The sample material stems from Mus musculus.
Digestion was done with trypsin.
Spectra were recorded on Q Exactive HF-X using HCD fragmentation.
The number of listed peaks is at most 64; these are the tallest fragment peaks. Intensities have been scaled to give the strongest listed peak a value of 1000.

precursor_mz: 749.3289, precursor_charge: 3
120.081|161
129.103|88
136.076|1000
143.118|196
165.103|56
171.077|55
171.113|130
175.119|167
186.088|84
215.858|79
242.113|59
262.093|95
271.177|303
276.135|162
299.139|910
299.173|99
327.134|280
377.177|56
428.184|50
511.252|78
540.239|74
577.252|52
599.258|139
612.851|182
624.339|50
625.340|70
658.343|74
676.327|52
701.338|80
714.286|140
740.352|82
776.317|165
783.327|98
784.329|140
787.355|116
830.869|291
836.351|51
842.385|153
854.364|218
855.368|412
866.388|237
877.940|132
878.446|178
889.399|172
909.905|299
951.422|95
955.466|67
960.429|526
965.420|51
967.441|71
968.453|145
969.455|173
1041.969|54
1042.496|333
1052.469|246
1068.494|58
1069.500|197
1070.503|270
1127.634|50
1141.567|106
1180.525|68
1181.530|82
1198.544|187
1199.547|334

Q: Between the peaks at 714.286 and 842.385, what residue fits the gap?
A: The step is 128.099; lysine (K) has residue mass 128.095 and matches it.

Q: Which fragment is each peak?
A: 175.119 -> y1 +R, 599.258 -> y4 +YC[Carbamidomethyl]T, 714.286 -> y5 +D, 842.385 -> y6 +K, 955.466 -> y7 +L, 1042.496 -> y8 +S, 1141.567 -> y9 +V, 701.338 -> y11 2+ +EM, 787.355 -> y13 2+ +GD, 830.869 -> y14 2+ +S, 866.388 -> y15 2+ +A, 909.905 -> y16 2+ +S, 960.429 -> y17 2+ +T, 1041.969 -> y18 2+ +Y, 327.134 -> b2 +YY, 428.184 -> b3 +T, 951.422 -> y17-H2O 2+, 299.139 -> a2, 136.076 -> Imm-Y

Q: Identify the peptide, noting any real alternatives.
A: YYTSASGDEMVSLKDYC[Carbamidomethyl]TR [secure]
Likely co-fragmented peptide: AGGIETIANEYSDR/2 at m/z 748.36, with 186.088 -> b3, 299.173 -> b4, 377.177 -> y3, 540.239 -> y4, 783.327 -> y6, 854.364 -> y7, 1068.494 -> y9